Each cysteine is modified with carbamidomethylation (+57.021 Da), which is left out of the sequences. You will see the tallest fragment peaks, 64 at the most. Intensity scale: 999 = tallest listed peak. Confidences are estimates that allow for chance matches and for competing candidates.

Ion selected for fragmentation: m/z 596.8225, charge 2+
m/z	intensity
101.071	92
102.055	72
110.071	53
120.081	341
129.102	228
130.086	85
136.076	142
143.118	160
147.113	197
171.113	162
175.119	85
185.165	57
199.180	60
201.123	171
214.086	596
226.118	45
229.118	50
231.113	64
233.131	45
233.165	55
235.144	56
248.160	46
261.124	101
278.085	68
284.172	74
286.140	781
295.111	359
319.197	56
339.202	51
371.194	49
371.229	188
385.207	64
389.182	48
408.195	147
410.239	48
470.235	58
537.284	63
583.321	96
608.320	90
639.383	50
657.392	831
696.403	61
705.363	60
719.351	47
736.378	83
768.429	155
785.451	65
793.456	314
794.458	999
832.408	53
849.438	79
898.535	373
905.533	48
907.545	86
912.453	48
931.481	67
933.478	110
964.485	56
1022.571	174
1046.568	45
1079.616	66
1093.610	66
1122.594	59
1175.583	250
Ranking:
1) FM(ox)LQPGALATK 99%
Modified residues: oxidation on M2
Elemental formula: C54H89N13O15S
Theoretical neutral mass: 1191.6322 Da
Share of listed intensity explained: 35%
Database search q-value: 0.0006
Neutral mass: 1191.630 Da
Assignments: 101.071 Imm-Q; 120.081 Imm-F; 129.102 y1-H2O; 130.086 y1-NH3; 147.113 y1; 226.118 PGA internal; 231.113 b2-CH4SO; 248.160 y2; 295.111 b2; 319.197 y3; 339.202 LQP internal; 389.182 M(ox)LQ internal; 408.195 b3; 410.239 PGALA internal; 639.383 y7-H2O; 657.392 y7; 768.429 y8-NH3; 785.451 y8; 898.535 y9

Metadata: The sample analysed here came from Nicotiana benthamiana. The sample: material: leaf nuclear fractions and isolated Cajal bodies; extract: fluorescence-activated sorted nuclei and particles, crosslink reversed; method: label-free, Orbitrap Exploris 480, top20 HCD; pooled peak list. Enzymatic digestion was performed using trypsin. Where isotope peaks gave a fragment's charge, it was converted to its singly charged m/z.